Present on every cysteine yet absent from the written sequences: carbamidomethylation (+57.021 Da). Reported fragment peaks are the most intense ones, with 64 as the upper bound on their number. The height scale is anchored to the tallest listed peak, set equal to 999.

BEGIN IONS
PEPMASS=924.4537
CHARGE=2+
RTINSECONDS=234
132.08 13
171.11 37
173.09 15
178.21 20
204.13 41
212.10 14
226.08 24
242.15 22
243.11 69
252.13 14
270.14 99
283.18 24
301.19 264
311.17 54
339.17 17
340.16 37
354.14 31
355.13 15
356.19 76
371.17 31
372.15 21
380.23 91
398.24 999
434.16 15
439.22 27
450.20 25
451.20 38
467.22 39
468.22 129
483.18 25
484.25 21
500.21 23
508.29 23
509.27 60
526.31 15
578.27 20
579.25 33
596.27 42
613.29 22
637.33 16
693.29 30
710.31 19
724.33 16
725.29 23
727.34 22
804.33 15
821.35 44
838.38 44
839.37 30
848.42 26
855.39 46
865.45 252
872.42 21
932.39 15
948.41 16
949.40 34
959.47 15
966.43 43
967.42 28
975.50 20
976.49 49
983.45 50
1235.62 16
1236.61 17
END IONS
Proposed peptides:
- LGANQENQQPNQQPPGK (secure, 99%)
Intensity explained: 78%; Backbone bonds with an ion: 12 of 16; Neutral mass: 1846.893 Da
Assignments: b2+ at 171.11, y2+ at 204.13, PN internal at 212.10, b3+ at 242.15, NQ internal at 243.11, PPG internal at 252.13, y3-H2O+ at 283.18, y3+ at 301.19, b4-NH3+ at 339.17, QPN internal at 340.16, NQE-H2O internal at 354.14, b4+ at 356.19, NQQ internal at 371.17, NQE internal at 372.15, y4-H2O+ at 380.23, y4+ at 398.24, b5-NH3+ at 467.22, NQQP internal at 468.22, b5+ at 484.25, QENQ internal at 500.21, y5-NH3+ at 509.27, y5+ at 526.31, b6-NH3+ at 596.27, b6+ at 613.29, y6-NH3+ at 637.33, b7-NH3+ at 710.31, b7+ at 727.34, b8-NH3+ at 838.38, y8-NH3+ at 848.42, b8+ at 855.39, y8+ at 865.45, b9-NH3+ at 966.43, y9-NH3+ at 976.49, b9+ at 983.45, y11+ at 1235.62

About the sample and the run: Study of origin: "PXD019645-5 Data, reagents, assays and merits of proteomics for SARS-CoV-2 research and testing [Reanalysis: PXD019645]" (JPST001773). Proteins were cut into peptides with trypsin. Measurements were performed with Orbitrap Fusion Lumos as the instrument.